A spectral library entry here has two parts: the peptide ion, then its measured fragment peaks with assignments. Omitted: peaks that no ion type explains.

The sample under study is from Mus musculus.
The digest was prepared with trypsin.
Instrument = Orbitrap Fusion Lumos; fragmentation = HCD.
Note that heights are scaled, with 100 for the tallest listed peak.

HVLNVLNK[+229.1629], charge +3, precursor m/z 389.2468
185.165 : 3.1 "int VL-CO"
209.140 : 83.0 "a2"
213.160 : 3.1 "int VL"
228.134 : 4.2 "int LN"
230.170 : 42.2 "intact tag"
237.135 : 73.7 "b2"
327.203 : 9.0 "int VLN"
332.209 : 45.2 "b3-H2O"
350.219 : 17.0 "b3"
376.276 : 32.6 "y1"
426.272 : 2.0 "int VLNV"
436.267 : 12.3 "a4"
446.252 : 2.2 "b4-H2O"
447.236 : 2.7 "b4-NH3"
464.262 : 50.9 "b4"
472.309 : 2.3 "y2-H2O"
473.293 : 22.2 "y2-NH3"
490.319 : 100.0 "y2"
535.336 : 14.1 "a5"
546.304 : 2.5 "b5-NH3"
563.330 : 16.3 "b5"
603.403 : 8.4 "y3"
ID confidence: near certain